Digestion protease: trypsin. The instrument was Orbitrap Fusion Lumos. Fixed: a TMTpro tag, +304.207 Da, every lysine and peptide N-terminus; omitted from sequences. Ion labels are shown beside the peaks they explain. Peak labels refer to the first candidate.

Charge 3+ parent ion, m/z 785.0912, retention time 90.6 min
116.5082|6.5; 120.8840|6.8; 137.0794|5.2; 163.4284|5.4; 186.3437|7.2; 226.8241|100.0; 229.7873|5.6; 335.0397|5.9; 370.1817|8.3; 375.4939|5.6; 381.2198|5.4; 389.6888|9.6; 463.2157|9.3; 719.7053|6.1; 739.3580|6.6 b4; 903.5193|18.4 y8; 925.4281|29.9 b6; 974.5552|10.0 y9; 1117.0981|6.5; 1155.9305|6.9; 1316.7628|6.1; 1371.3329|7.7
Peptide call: DM(+15.99)ATGEIEVLASSLTIINR
Match confidence: 60%
Runners-up: anything else (40%)